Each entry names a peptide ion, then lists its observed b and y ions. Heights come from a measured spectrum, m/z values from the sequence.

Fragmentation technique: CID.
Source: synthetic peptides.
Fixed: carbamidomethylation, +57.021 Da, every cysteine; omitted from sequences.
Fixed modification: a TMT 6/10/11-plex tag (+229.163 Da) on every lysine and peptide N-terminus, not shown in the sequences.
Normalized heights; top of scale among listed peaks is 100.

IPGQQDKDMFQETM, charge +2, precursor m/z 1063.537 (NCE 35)
343.25, 34 (b1)
497.33, 2 (b3)
508.21, 3 (y4)
613.37, 4 (b7^2)
625.39, 5 (b4)
629.80, 2 (y8^2)
655.28, 2 (y5)
670.88, 66 (b8^2)
736.40, 11 (b9^2)
751.35, 3 (y10^2)
753.45, 7 (b5)
786.32, 4 (y6)
809.94, 26 (b10^2)
815.38, 1 (y11^2)
843.89, 1 (y12^2)
868.47, 50 (b6)
873.97, 50 (b11^2)
892.41, 77 (y13^2)
901.34, 3 (y7)
938.49, 84 (b12^2)
989.01, 25 (b13^2)
1225.73, 4 (b7)
1258.60, 65 (y8)
1340.76, 17 (b8)
1373.63, 9 (y9)
1471.80, 3 (b9)
1501.69, 3 (y10)
1618.87, 4 (b10)
1629.74, 2 (y11)
1686.77, 3 (y12)
1783.82, 100 (y13)

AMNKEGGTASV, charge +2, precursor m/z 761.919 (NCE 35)
301.21, 7 (b1)
432.25, 6 (b2)
516.80, 45 (b5^2)
545.31, 11 (b6^2)
546.29, 8 (b3)
573.82, 18 (b7^2)
611.82, 5 (y10^2)
624.34, 41 (b8^2)
659.86, 100 (b9^2)
703.38, 98 (b10^2)
903.55, 5 (b4)
977.55, 6 (y8)
1032.59, 6 (b5)
1089.61, 3 (b6)
1091.59, 10 (y9)
1146.63, 2 (b7)
1222.63, 11 (y10)
1247.68, 1 (b8)

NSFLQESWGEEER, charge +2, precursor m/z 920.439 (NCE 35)
304.16, 11 (y2)
344.21, 13 (b1)
403.18, 8 (y6^2)
431.25, 16 (b2)
433.20, 21 (y3)
562.25, 5 (y4)
578.31, 34 (b3)
619.27, 24 (y5)
631.79, 3 (y10^2)
691.40, 34 (b4)
705.32, 3 (y11^2)
748.84, 18 (y12^2)
805.35, 26 (y6)
819.46, 47 (b5)
892.38, 100 (y7)
948.50, 45 (b6)
1021.42, 24 (y8)
1035.53, 21 (b7)
1149.48, 26 (y9)
1221.61, 13 (b8)
1262.56, 29 (y10)
1278.63, 13 (b9)
1407.67, 24 (b10)
1409.63, 21 (y11)
1496.67, 18 (y12)
1536.72, 21 (b11)
1665.76, 26 (b12)

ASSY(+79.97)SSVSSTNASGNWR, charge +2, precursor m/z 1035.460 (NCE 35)
301.21, 5 (b1)
361.20, 12 (y2)
388.24, 10 (b2)
453.21, 1 (y8^2)
475.27, 17 (b3)
532.26, 28 (y4)
540.25, 2 (y10^2)
589.78, 9 (y11^2)
619.29, 36 (y5)
633.30, 8 (y12^2)
676.81, 23 (y13^2)
690.33, 26 (y6)
718.30, 25 (b4)
804.37, 40 (y7)
805.33, 24 (b5)
841.84, 18 (y15^2)
885.36, 22 (y16^2)
892.37, 27 (b6)
905.42, 36 (y8)
991.43, 94 (b7)
992.45, 98 (y9)
1078.47, 14 (b8)
1079.49, 100 (y10)
1165.50, 10 (b9)
1178.55, 22 (y11)
1265.59, 25 (y12)
1266.55, 14 (b10)
1352.62, 19 (y13)
1380.59, 13 (b11)
1451.63, 12 (b12)
1538.66, 3 (b13)
1595.68, 9 (b14)
1682.68, 9 (y15)
1709.72, 9 (b15)
1769.71, 21 (y16)
1895.80, 19 (b16)